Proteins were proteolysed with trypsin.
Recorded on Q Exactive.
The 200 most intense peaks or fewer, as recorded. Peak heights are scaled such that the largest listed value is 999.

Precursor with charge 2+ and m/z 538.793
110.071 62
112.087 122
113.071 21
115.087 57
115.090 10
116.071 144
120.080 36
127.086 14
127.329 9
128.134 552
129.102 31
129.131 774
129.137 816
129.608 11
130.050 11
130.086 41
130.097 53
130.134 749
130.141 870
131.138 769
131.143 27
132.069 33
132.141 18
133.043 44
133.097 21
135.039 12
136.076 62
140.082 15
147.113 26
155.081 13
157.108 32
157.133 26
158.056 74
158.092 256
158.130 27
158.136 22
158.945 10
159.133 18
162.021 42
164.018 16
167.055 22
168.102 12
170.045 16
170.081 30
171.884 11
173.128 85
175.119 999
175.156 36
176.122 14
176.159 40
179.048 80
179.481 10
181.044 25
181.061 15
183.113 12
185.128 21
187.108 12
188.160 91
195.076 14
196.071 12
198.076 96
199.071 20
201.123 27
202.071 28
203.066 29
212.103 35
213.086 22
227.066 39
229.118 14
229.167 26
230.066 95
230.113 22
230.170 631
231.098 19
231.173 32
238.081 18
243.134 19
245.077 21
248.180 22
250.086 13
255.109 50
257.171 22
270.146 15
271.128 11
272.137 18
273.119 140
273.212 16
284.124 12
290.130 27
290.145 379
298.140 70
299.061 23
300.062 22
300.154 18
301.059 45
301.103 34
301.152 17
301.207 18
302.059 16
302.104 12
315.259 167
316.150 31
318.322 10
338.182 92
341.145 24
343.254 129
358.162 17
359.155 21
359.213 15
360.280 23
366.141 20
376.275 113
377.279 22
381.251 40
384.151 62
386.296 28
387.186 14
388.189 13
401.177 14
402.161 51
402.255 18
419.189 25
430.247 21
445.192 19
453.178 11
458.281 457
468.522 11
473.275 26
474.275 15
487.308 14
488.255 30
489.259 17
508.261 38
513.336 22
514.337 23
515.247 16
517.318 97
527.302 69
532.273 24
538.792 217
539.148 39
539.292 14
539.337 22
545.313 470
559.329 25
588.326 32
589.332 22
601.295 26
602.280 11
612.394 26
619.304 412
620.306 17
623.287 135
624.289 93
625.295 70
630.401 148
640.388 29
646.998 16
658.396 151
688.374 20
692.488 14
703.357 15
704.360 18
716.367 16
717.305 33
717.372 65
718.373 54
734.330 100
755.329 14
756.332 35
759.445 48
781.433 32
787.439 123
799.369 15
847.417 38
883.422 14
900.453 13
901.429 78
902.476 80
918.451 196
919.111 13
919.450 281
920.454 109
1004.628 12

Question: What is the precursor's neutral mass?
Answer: Result 1075.571 Da; calc: (m/z − 1.00728) × 2.

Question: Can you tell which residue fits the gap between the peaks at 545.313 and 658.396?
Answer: Observed difference: 113.083. Matching residue: leucine or isoleucine (L/I). Residue mass: 113.084.

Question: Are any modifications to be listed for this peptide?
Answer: Yes. The peptide carries the following: a TMT 6/10/11-plex tag on the N-terminus.

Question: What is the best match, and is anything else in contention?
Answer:
#1 (tmt)-IDSIEDR (99%)

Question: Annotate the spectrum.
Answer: y1 (175.119); reporter (130.141); reporter (129.137); reporter (129.131); reporter (131.138); reporter (130.134); cleaved tag (230.170); reporter (128.134); b3 (545.313); b2 (458.281); y5 (619.304); y2 (290.145); y1-NH3 (158.092); precursor++ (538.792); a1 (315.259); b4 (658.396); a4 (630.401); y2-NH3 (273.119); b1 (343.254); b5 (787.439); imm R-NH3 (112.087); y6 (734.330); a3 (517.318); internal SI-CO (173.128); internal DSI-H2O (298.140); b3-H2O (527.302); y3-NH3 (402.161); a5 (759.445); internal ED-H2O (227.066); y6-NH3 (717.305); cleaved tag iso1 (231.173); y1-H2O (157.108); internal DSI (316.150); b4-H2O (640.388); internal DS (203.066); internal SI (201.123); reporter (131.143); y5-H2O (601.295); y3 (419.189); y4 (532.273); internal ED (245.077); y6-NH3++ (359.155); internal IE (243.134); internal DSIE (445.192); reporter iso1 (132.141); y2-H2O (272.137); y5-H2O++ (301.152); y5 iso1 (620.306); internal IED (358.162); y4-NH3 (515.247); y1 iso1 (176.122); precursor++ iso1 (539.292); y3-H2O (401.177); internal SI-H2O (183.113); y5-NH3 (602.280)

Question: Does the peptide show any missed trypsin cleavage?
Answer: No missed sites.

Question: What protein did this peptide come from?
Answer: FAS-associated death domain protein (FADD, Q13158), residues 126 to 132.

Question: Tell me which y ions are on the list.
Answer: y1, y2, y3, y4, y5 and y6.